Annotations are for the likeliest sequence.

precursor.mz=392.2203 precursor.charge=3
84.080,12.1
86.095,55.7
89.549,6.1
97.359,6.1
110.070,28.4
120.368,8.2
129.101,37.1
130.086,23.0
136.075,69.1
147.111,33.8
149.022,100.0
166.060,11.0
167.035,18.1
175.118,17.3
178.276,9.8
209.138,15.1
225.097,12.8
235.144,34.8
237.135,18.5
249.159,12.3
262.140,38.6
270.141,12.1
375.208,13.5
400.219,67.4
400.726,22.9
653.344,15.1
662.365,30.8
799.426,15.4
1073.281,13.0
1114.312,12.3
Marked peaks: imm(Y) = 136.075, y7 2+ = 400.219, imm(L/I) = 86.095, y2 = 262.140, y1-H2O = 129.101, y1 = 147.111, y6 = 662.365, imm(H) = 110.070, y1-NH3 = 130.086, b7 2+ = 400.726, int. VH = 237.135, y7 = 799.426, int. VH-CO = 209.138, int. HS = 225.097, a2 = 249.159, imm(K-NH3) = 84.080
ID: LYVHSSIIDK, probability 99%
Modifications: none
Calculated monoisotopic mass: 1173.6394 Da
Precursor mass error: -0.3 ppm
Intensity explained: 64%
Cleavages seen: 5 of 9

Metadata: Digestion: trypsin. Ion dissociation was performed by HCD.